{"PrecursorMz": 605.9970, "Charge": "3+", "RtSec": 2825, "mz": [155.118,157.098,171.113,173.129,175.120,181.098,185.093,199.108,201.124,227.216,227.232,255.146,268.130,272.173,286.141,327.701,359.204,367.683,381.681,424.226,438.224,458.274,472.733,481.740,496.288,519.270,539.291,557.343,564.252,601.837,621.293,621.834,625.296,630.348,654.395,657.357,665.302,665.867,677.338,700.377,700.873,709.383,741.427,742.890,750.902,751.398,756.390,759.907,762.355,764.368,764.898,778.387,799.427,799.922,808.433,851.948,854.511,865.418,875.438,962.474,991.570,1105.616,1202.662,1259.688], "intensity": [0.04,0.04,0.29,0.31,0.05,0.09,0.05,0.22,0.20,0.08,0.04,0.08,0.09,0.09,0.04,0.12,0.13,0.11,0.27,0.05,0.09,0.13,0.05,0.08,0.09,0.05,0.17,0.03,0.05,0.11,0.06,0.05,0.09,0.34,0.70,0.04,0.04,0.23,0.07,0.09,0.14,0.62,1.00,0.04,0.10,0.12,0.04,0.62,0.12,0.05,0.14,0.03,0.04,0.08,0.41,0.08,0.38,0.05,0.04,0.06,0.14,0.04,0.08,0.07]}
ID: LSPTSAGPNHLSPVVSPR
Match confidence: 99%
Modifications: none; Share of listed intensity explained: 83%; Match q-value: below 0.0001; Protein match: La ribonucleoprotein 6, translational regulator a (larp6a, Q6PHD4); Protein positions: 351-368; Taxon: Danio rerio; Precursor neutral mass: 1814.969 Da
Fragment ions: 741.43 [y7] | 654.40 [y6] | 709.38 [y14^2] | 759.91 [y15^2] | 808.43 [y16^2] | 854.51 [y8] | 630.35 [y12^2] | 173.13 [a2] | 171.11 [internal PT-28] | 665.87 [y13^2] | 199.11 [internal PT] | 201.12 [b2] | 539.29 [y16^3] | 991.57 [y9] | 700.87 [y14-17^2] | 458.27 [y4] | 359.20 [y3] | 751.40 [y15-17^2] | 327.70 [y6^2] | 601.84 [y11^2] | 750.90 [y15-18^2] | 268.13 [internal SPT-18] | 700.38 [y14-18^2] | 496.29 [y9^2] | 181.10 [internal PT-18] | 272.17 [y2] | 1202.66 [y11] | 851.95 [y17^2] | 481.74 [b10^2] | 799.92 [y16-17^2] | 255.15 [y2-17] | 1259.69 [y12] | 962.47 [b10] | 621.83 [y12-17^2] | 175.12 [y1] | 472.73 [b10-18^2] | 185.09 [internal SP] | 157.10 [internal SP-28] | 286.14 [internal SPT] | 1105.62 [y10] | 799.43 [y16-18^2] | 657.36 [y13-17^2] | 557.34 [y5]

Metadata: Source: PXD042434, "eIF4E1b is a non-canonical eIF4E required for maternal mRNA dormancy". Source species: Danio rerio. enzyme=trypsin. Fragmentation mode: HCD.